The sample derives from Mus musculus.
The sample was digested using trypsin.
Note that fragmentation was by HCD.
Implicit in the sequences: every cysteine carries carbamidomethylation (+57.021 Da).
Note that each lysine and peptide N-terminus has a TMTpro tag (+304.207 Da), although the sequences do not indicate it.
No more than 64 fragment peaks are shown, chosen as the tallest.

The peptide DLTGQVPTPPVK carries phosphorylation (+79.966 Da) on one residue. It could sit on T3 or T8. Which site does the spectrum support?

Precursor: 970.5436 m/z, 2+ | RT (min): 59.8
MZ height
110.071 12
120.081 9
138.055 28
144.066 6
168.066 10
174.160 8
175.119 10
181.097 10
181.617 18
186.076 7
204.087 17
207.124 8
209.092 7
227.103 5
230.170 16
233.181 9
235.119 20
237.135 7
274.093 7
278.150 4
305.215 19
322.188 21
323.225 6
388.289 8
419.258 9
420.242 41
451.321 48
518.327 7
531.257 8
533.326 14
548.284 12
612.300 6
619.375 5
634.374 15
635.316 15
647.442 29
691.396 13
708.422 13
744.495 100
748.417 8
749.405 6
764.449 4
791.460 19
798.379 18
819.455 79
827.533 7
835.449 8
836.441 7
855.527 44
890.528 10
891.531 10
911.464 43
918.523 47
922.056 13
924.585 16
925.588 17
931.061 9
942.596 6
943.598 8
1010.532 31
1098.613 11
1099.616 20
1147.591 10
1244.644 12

Fits T8, not T3: b3 at 634.374, b5 at 819.455 and b6 at 918.523. The site is T8, and the peptide is written DLTGQVPT[Phospho]PPVK.

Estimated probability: 0.99
Annotation: 305.22 = cleaved tag | 420.24 = b1 | 451.32 = y1 | 533.33 = b2 | 634.37 = b3 | 647.44 = y3 | 691.40 = b4 | 744.50 = y4 | 791.46 = a5 | 819.46 = b5 | 827.53 = y5-H3PO4 | 890.53 = a6 | 891.53 = a6 M+1 | 918.52 = b6 | 924.59 = y6-H3PO4 | 925.59 = y6-H3PO4 M+1 | 1098.61 = b8-H3PO4